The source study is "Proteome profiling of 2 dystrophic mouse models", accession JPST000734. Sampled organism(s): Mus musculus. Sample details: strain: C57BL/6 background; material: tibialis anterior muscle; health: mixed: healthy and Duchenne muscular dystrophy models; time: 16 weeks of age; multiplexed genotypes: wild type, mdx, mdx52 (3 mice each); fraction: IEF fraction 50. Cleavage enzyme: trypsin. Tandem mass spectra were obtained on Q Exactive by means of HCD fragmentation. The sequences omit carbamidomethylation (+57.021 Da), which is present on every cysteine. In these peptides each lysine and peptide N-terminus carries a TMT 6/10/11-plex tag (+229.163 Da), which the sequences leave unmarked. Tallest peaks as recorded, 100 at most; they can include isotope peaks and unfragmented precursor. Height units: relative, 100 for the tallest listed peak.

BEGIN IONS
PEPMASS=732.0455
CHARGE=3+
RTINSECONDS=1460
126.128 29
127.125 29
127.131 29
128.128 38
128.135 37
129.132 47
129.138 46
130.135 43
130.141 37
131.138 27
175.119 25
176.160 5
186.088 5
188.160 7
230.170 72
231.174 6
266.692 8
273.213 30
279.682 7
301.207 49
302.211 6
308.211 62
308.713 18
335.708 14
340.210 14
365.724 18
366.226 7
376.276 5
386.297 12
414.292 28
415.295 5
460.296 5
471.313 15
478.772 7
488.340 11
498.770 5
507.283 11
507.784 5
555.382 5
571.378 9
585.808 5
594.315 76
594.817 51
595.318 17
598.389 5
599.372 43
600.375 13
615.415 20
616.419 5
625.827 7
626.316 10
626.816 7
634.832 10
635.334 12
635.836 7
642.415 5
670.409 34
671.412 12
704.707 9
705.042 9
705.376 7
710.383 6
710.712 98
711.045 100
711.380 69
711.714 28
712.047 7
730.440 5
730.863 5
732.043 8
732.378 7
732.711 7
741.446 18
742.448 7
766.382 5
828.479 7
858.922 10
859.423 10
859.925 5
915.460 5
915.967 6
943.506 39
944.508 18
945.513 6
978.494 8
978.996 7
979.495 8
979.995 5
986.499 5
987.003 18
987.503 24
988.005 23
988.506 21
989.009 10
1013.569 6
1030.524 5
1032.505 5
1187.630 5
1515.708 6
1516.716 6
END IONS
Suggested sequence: ALGQAASDSSGPEDM[+15.9949]KR
Chance of being right: 99%
Calculated monoisotopic mass: 2193.1101 Da
Precursor mass error: +2.1 ppm
Matched intensity: 79%
Organism: Mus musculus
Precursor neutral mass: 2193.115 Da
Order not shown by the fragments: S9-D14
Fragment matches:
parent-CH4SO^3+ isotope 711.045
parent-CH4SO^3+ 710.712
y(9)-CH4SO^2+ 594.315
cleaved tag 230.170
parent-CH4SO^3+ 2nd isotope 711.380
y(3)-CH4SO^2+ 308.211
y(9)-CH4SO^2+ isotope 594.817
b(1) 301.207
reporter ion 129.132
reporter ion 129.138
reporter ion 130.135
b(4) 599.372
b(8) 943.506
reporter ion 128.128
reporter ion 128.135
reporter ion 130.141
b(5) 670.409
a(1) 273.213
reporter ion 126.128
reporter ion 127.125
reporter ion 127.131
b(2) 414.292
parent-CH4SO^3+ 3rd isotope 711.714
reporter ion 131.138
y(1) 175.119
y(3)-CH4SO 615.415
b(6) 741.446
b(8) isotope 944.508
y(3)-CH4SO^2+ isotope 308.713
y(9)-CH4SO^2+ 2nd isotope 595.318
b(3) 471.313
y(3)^2+ 340.210
b(4) isotope 600.375
b(5) isotope 671.412
a(2) 386.297
y(9)^2+ 626.316
a(4) 571.378
parent^3+ 732.043
y(2)^2+ 266.692
parent^3+ isotope 732.378
y(9)^2+ isotope 626.816
b(6) isotope 742.448
parent^3+ 2nd isotope 732.711
b(7) 828.479
b(14) 1515.708
b(8) 2nd isotope 945.513
b(1) isotope 302.211
b(14) isotope 1516.716
cleaved tag isotope 231.174
a(5) 642.415
y(3)-CH4SO isotope 616.419
y(9)-CH4SO 1187.630
y(4)-CH4SO 730.440
b(2) isotope 415.295